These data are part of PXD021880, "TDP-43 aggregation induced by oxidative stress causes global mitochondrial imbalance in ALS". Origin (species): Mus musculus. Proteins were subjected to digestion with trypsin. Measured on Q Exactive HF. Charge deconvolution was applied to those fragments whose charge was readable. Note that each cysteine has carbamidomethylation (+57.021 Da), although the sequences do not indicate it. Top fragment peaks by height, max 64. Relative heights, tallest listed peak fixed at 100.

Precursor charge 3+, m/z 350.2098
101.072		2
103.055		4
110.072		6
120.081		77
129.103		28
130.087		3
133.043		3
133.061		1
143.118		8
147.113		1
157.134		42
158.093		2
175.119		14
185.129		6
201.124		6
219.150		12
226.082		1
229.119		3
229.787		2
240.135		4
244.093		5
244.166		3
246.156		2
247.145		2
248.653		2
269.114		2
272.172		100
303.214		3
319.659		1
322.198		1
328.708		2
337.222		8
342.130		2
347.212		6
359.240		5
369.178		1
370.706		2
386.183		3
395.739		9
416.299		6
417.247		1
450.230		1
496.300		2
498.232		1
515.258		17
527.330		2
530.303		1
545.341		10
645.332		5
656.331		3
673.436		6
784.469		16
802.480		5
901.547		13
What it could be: {"FVEKEIRK": 0.99}
Modifications: none | Formula: C48H81N13O13 | Precursor error: -0.1 ppm | Cleavages seen: 7 of 7 | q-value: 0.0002 | Protein's organism: Mus musculus
Fragment assignments:
m/z 120.081: Imm-F
m/z 129.103: y1-H2O+
m/z 784.469: y6-H2O+
m/z 901.547: y7+
m/z 219.150: a2+
m/z 545.341: y4+
m/z 337.222: y5++
m/z 673.436: y5+
m/z 416.299: y3+
m/z 802.480: y6+
m/z 130.087: y1-NH3+
m/z 303.214: y2+
m/z 328.708: y5-NH3++
m/z 527.330: y4-H2O+
m/z 247.145: b2+
m/z 147.113: y1+